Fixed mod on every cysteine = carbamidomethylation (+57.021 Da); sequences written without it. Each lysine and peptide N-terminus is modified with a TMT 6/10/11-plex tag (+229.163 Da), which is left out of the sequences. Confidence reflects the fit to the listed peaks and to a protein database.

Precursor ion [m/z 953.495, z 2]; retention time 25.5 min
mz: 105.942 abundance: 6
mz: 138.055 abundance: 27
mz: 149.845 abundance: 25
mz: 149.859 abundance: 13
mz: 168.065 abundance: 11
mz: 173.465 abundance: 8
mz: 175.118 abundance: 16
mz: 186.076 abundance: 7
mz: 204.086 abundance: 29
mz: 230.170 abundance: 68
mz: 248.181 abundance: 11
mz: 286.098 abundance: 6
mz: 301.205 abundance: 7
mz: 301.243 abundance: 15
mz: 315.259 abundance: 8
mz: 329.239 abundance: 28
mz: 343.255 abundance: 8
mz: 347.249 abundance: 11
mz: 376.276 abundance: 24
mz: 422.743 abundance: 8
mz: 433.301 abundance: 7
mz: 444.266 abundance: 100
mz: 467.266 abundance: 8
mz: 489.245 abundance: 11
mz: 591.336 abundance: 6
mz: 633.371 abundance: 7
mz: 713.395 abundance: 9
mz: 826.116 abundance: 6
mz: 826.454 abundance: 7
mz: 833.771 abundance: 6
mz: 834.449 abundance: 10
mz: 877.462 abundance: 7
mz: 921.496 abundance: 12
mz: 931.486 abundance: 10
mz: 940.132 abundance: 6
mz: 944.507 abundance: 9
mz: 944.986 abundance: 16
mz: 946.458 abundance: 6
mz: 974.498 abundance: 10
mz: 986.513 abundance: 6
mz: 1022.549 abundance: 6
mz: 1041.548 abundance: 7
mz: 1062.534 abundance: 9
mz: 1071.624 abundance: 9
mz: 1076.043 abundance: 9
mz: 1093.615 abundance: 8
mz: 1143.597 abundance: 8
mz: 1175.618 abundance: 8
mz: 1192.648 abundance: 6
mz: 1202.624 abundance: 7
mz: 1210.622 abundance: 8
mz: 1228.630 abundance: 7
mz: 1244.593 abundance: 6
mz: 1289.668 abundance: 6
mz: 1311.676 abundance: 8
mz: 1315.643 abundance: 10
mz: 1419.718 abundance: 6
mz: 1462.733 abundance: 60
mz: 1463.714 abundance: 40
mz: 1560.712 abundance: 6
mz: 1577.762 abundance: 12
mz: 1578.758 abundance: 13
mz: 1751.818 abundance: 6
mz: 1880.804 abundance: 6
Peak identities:
y1 +R 175.118
y4 +NAE 489.245
y10 1143.597
y12 +AT 1315.643
y13 +F 1462.733
y14 +N[+0.9840] 1577.762
b1 +V 329.239
b2 +N[+0.9840] 444.266
b3 +F 591.336
b6 +ATN 877.462
b8 +NA 1062.534
b9 +L 1175.618
y7-H2O 826.454
y14-NH3 1560.712
a1 301.243
precursor-H2O^2 944.507
precursor-NH3^2 944.986
whole tag 230.170
y14 isotope 1578.758
Assignment: VN[+0.9840]FATNNALLENAER (99%)
Modified residues: deamidation on N2 | Calculated mass: 1904.9795 Da | Intensity explained: 47% | Bond coverage: 9 of 14 | Organism: Chlamydomonas reinhardtii | Measured neutral mass: 1904.975 Da

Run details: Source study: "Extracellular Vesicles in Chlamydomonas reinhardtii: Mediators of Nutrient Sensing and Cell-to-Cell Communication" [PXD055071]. The sample was sourced from Chlamydomonas reinhardtii. Conditions of this sample: material: extracellular vesicles from culture medium. Proteolysis was carried out with trypsin. The instrument was Orbitrap Fusion, and the fragmentation method was HCD.